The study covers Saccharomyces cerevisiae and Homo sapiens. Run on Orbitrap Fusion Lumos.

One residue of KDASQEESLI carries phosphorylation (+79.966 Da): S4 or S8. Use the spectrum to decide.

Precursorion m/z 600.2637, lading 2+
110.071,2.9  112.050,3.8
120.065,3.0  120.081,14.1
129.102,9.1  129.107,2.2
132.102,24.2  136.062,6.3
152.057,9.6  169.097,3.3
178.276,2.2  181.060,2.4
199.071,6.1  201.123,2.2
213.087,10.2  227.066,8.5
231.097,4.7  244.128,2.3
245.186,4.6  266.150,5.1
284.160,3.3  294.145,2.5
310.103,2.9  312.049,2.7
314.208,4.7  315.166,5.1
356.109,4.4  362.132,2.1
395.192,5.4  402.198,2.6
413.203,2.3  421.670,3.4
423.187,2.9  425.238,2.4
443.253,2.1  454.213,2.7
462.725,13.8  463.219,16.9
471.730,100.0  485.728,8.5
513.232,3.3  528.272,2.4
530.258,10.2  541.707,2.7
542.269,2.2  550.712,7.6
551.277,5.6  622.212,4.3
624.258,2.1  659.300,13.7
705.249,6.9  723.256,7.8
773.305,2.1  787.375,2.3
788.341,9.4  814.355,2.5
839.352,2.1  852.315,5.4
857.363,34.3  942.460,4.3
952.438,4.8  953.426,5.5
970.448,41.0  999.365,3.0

The modification lies on S8, hence KDASQEES[Phospho]LI. Localization to S8 is in line with b5+ at 530.258, b6+ at 659.300 and b7+ at 788.341; localization to S4 is not.

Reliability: 99%
Annotated peaks:
132.102 y1+ +I
245.186 y2+ +L
244.128 b2+ +KD
315.166 b3+ +A
402.198 b4+ +S
530.258 b5+ +Q
659.300 b6+ +E
788.341 b7+ +E
314.208 y3-H3PO4+
443.253 y4-H3PO4+
513.232 b5-NH3+
857.363 b8-H3PO4+
970.448 b9-H3PO4+
485.728 b9-H3PO4++
551.277 precursor-H3PO4++